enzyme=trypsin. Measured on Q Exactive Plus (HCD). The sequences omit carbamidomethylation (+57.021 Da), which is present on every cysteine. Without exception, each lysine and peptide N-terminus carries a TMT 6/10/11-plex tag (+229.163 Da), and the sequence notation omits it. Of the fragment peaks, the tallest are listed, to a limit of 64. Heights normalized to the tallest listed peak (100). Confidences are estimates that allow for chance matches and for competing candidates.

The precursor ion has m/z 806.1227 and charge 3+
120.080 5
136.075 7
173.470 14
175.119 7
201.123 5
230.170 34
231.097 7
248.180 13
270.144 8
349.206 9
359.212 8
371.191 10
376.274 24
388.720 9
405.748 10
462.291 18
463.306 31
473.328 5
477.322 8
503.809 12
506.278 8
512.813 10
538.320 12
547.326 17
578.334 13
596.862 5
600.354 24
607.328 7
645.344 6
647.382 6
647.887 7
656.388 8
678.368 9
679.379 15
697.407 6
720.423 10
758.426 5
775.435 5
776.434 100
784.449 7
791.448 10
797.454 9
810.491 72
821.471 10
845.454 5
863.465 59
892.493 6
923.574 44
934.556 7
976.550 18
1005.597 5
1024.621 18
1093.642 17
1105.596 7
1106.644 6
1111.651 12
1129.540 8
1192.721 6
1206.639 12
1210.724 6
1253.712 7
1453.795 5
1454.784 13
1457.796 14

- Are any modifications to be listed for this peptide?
  No modification to report.

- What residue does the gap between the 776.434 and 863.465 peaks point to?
  The spacing comes out at 87.031. That corresponds to serine (S), residue mass 87.032.

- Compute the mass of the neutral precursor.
  The value is 2415.346 Da, the product of (m/z − 1.00728) and 3.

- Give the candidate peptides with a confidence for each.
  IQEPIITSVTELSPTDSK
Posterior probability: 99%

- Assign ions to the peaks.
  y1: 376.274
y2: 463.306
y3: 578.334
y4: 679.379
y5: 776.434
y5^2: 388.720
y6: 863.465
y7: 976.550
y8: 1105.596
y9: 1206.639
b3: 600.354
b4: 697.407
b5: 810.491
b6: 923.574
b7: 1024.621
b8: 1111.651
b9: 1210.724
y5-18: 758.426
y6-18: 845.454
b8-18: 1093.642
b9-18: 1192.721
VT internal: 201.123
TE internal: 231.097
tag ion: 230.170

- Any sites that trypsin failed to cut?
  No missed sites.